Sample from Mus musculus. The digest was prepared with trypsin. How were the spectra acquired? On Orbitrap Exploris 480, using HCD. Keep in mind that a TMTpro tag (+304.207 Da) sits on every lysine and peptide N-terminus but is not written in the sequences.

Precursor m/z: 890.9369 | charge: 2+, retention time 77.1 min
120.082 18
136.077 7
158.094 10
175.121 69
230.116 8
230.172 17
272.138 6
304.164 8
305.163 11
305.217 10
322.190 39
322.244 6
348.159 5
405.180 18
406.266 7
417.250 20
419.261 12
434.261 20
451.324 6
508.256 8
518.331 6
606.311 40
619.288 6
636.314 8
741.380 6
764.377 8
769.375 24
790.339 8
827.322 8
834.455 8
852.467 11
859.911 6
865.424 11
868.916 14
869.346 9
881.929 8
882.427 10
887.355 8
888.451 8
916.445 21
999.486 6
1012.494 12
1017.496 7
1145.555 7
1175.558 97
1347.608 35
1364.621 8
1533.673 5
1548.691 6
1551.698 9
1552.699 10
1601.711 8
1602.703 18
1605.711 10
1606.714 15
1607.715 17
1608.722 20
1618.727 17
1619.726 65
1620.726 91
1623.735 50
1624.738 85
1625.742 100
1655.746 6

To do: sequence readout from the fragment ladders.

Precursor m/z 890.9369 at 2+ works out to 1779.859 Da neutral mass.

Beginning at water plus a proton (19.018), read the y ions from the C-terminus:
y1 175.121: +156.103 = R
y2 322.190: +147.069 = F
y(n) 508.256: +186.066 = a gap that may be W, or A + D, or E + G (this step gives no order)
y(n) 636.314: +128.058 = Q
y(n) 764.377: +128.063 = Q
y(n) 865.424: +101.047 = T
y(n) 1012.494: +147.070 = F
y(n) 1175.558: +163.064 = Y
y(n) 1347.608: +172.050 = a gap that may be D + G (this step gives no order)
The gap from the last y ion to the whole peptide (MH+) is 433.26, which corresponds to E with the terminal +304.21

b series from the N-terminal end, starting value H+ (1.007):
b1 434.261: +433.254 = E with the terminal +304.21
b3 606.311: +172.050 = a gap that may be D + G (this step gives no order)
b4 769.375: +163.064 = Y
b5 916.445: +147.070 = F
b6 1017.496: +101.051 = T
b7 1145.555: +128.059 = Q

Partial sequence: E(172.050 Da)YFTQQ(186.066 Da)FR.

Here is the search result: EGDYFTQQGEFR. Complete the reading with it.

GD weighs 172.048, for the gap of 172.050.
GE weighs 186.064, for the gap of 186.066.
The peptide's calculated mass is 1779.839 Da.

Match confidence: confident, 99%
Fragment assignments: y9 (1175.558), y1 (175.121), b3 (606.311), y2 (322.190), y11 (1347.608), b4 (769.375), b5 (916.445), b1 (434.261), immonium F (120.082), y8 (1012.494), y7 (865.424), y2-NH3 (305.163), whole tag (305.217), precursor-NH3++ (882.427), y1-NH3 (158.094), y4 (508.256), internal TQ (230.116), y6 (764.377), a5 (888.451), precursor-H2O++ (881.929), y5 (636.314), b6 (1017.496), a1 (406.266), b7 (1145.555), immonium Y (136.077), y5-NH3 (619.288), b6-H2O (999.486), a4 (741.380)